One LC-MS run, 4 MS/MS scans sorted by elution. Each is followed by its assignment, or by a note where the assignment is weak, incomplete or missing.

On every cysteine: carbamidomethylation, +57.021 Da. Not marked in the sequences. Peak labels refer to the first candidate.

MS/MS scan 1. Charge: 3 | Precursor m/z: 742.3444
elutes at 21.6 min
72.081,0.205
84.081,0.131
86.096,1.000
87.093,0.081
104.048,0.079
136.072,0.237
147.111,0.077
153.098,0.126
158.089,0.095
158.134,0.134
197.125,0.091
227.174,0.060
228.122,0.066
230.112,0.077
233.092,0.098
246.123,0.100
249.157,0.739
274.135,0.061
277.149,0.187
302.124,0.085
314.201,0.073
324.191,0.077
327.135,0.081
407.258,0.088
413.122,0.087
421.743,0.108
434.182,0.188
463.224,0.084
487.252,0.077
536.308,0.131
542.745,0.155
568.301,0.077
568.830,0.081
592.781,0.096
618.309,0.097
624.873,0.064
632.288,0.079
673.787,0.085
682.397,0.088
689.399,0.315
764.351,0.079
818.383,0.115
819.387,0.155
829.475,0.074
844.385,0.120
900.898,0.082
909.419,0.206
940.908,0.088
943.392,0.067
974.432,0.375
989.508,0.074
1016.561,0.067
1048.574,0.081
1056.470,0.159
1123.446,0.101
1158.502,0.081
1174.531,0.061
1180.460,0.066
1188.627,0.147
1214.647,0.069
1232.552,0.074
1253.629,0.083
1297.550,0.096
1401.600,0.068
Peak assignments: 147.111 (y1) | 434.182 (y4) | 274.135 (y5++) | 618.309 (y6) | 818.383 (y8) | 1232.552 (y12) | 844.385 (y16++) | 974.432 (y18++) | 277.149 (b2) | 764.351 (b6) | 302.124 (y3-NH3) | 673.787 (y13-NH3++) | 249.157 (a2) | 84.081 (immonium K-NH3) | 86.096 (immonium L/I) | 104.048 (immonium M) | 136.072 (immonium Y) | 819.387 (y8 M+1)
Peptide matches:
1. LYMEARPMEDGLAEAIDDGK at M+1, probability 90%
Precursor neutral mass: 2224.011 Da (M+1 peak)

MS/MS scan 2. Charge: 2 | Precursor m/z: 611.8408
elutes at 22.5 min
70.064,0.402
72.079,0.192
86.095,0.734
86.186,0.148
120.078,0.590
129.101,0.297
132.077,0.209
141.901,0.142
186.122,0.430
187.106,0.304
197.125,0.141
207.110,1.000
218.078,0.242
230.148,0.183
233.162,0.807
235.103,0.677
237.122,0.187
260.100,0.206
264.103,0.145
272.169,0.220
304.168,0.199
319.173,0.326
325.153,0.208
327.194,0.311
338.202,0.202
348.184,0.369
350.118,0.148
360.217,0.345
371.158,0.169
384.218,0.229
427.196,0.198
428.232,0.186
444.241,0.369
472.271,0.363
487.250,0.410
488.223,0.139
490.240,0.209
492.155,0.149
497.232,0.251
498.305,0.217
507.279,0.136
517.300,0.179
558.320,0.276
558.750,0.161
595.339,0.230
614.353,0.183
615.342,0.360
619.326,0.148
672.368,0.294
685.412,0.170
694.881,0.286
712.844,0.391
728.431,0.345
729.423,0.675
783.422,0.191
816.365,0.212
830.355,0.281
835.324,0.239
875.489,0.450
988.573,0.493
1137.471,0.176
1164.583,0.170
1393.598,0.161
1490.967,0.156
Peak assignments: 360.217 (y4) | 558.320 (y6) | 615.342 (y7) | 728.431 (y8) | 875.489 (y9) | 988.573 (y10) | 235.103 (b2) | 348.184 (b3) | 129.101 (y1-H2O) | 186.122 (y2-H2O) | 187.106 (y2-NH3) | 444.241 (y5-NH3) | 207.110 (a2) | 70.064 (immonium P) | 72.079 (immonium V) | 86.095 (immonium L/I) | 120.078 (immonium F)
Peptide matches:
1. SFLFLGPTGVGK, probability 99%
Precursor neutral mass: 1221.667 Da
Specificity: one end was not made by the enzyme

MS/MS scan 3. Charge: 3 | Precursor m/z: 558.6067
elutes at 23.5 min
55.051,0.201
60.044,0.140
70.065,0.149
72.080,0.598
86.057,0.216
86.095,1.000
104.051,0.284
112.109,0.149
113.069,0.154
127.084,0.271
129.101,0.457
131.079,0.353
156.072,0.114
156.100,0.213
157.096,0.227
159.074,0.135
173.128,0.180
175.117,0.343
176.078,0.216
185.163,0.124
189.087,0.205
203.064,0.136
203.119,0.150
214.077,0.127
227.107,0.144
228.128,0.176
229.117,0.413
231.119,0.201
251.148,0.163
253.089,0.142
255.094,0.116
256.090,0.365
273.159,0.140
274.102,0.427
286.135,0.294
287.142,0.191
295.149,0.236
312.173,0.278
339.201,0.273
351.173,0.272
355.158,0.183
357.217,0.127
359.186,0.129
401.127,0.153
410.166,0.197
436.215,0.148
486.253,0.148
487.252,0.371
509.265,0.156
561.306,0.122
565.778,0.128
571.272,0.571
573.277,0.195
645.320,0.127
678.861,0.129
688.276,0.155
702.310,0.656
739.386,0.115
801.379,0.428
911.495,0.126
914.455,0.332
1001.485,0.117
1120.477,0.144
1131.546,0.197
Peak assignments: 175.117 (y1) | 312.173 (y2) | 571.272 (y5) | 286.135 (y5++) | 702.310 (y6) | 801.379 (y7) | 914.455 (y8) | 1001.485 (y9) | 565.778 (y10++) | 159.074 (b2) | 274.102 (b3) | 295.149 (y2-NH3) | 256.090 (b3-H2O) | 131.079 (a2) | 129.101 (GV-CO internal) | 157.096 (GV internal) | 203.064 (SD internal) | 229.117 (DL internal) | 60.044 (immonium S) | 72.080 (immonium V) | 86.095 (immonium L/I) | 104.051 (immonium M)
Peptide matches:
1. ASDLGVESIVMGMAHR at M+1, probability 99%
Precursor neutral mass: 1672.798 Da (M+1 peak)

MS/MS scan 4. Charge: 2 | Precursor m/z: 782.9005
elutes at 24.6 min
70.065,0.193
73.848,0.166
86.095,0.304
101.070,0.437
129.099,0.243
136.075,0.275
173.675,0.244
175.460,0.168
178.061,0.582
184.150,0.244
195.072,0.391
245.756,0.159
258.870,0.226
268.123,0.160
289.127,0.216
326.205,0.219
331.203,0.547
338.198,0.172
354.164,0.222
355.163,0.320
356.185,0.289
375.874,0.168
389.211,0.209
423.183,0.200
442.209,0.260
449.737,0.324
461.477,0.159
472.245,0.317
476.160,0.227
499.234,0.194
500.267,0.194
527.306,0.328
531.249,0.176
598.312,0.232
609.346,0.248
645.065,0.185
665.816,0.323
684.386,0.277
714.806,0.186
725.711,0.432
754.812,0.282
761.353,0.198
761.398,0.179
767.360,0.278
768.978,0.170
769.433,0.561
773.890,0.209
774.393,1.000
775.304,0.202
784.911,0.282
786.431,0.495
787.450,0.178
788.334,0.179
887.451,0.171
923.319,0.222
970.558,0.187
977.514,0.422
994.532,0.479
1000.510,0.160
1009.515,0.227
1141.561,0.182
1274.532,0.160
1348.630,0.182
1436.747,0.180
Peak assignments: 331.203 (y3) | 786.431 (y8) | 994.532 (y10) | 1436.747 (y14) | 769.433 (y8-NH3) | 977.514 (y10-NH3) | 354.164 (b3-NH3) | 761.353 (b7-H2O) | 101.070 (a1) | 773.890 (precursor-H2O++) | 774.393 (precursor-NH3++) | 86.095 (immonium L/I)
Peptide matches:
1. QEIAEHAAAALEGVR, probability 60%
2. LSHRTLAYFPGM(+15.99)R, probability 5%
3. none of these, probability 35%
Precursor neutral mass: 1563.786 Da

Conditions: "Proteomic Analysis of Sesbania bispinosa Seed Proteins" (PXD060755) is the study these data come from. Bottom-up proteomic survey of Sesbania bispinosa seed proteins. Seed protein extract was fractionated by ammonium sulfate precipitation (30%, 60%, 90% saturation), separated by SDS-PAGE, and gel bands were digested and analysed by LC-MS/MS to catalogue the seed proteome. Sample conditions: organism: Sesbania bispinosa; material: seed; extract: Tris-HCl buffer extract, ammonium sulfate precipitated, SDS-PAGE in-gel tryptic digest. The proteins underwent trypsin digestion. Note that the instrument was 6540 Q-TOF LC/MS.